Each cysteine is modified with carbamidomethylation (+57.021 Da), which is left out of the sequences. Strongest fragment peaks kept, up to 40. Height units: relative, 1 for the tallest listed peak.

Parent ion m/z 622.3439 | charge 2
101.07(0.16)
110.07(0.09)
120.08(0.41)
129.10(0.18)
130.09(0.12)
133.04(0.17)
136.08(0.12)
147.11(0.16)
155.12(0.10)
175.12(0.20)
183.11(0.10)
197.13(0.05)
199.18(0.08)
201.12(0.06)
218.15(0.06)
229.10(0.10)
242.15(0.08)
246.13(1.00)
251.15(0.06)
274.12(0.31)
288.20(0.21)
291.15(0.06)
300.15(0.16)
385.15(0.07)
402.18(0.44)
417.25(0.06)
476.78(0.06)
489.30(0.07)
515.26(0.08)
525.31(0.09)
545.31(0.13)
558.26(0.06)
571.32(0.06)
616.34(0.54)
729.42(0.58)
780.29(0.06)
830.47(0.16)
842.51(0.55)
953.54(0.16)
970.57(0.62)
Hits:
1. CLQLLAQEIR, 0.99
Mods: only the fixed ones
Error: -1.8 ppm
Intensity explained: 68%
Bonds covered: 7 of 9
Protein's organism: Homo sapiens
What each peak is: y1 175.12, y2 288.20, y3 417.25, y5 616.34, y6 729.42, y7 842.51, y8 970.57, b2 274.12, b3 402.18, b4 515.26, y8-NH3 953.54, y8-H2O 2+ 476.78, b3-NH3 385.15, a1 133.04, a2 246.13, internal LQ 242.15, imm Q 101.07

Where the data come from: The sample was obtained from Homo sapiens. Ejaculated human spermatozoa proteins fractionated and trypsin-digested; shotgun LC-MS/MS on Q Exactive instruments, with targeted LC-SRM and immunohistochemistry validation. Conditions of this sample: material: ejaculated spermatozoa. Enzyme used for proteolysis: trypsin. Fragmentation | HCD.